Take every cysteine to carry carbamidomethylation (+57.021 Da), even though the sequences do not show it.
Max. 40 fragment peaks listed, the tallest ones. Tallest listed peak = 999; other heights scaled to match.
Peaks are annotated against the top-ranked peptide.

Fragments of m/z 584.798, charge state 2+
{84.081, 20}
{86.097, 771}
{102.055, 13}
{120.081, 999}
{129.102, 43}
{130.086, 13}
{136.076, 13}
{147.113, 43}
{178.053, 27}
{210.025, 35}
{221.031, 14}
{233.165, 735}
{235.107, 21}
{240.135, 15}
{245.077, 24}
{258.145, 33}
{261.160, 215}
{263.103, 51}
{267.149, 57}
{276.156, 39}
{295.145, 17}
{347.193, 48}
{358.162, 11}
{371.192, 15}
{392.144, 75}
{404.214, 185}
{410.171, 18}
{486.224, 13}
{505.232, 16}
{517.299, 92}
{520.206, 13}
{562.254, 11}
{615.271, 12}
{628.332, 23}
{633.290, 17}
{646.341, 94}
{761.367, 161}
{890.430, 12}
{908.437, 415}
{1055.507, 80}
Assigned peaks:
mz,ion
84.081,imm. K-NH3
86.097,imm. L/I
102.055,imm. E
120.081,imm. F
129.102,y1-H2O
130.086,y1-NH3
147.113,y1
233.165,a2
235.107,FD-CO internal
245.077,DE internal
258.145,y2-H2O
261.160,b2
263.103,FD internal
267.149,FF-CO internal
276.156,y2
295.145,FF internal
347.193,y3
358.162,DEI internal
371.192,EIGA internal
392.144,FDE internal
404.214,y4
410.171,FFD internal
505.232,FDEI internal
517.299,y5
628.332,y6-H2O
646.341,y6
761.367,y7
890.430,y8-H2O
908.437,y8
1055.507,y9
Peptide call: LFFDEIGAEK
Certainty: 99%
Calculated mass: 1167.5812 Da; Matched intensity: 96%; Protein: Small ribosomal subunit protein mS29 (LtaPh_1200400, A0A640KGW8); Residues: 270-279; Residues the ladder does not order: none

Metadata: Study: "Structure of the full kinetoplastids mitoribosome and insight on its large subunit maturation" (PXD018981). Species in the dataset: Leishmania tarentolae and Trypanosoma cruzi cruzi. Protein cleavage by trypsin. The instrument in this experiment was Q Exactive.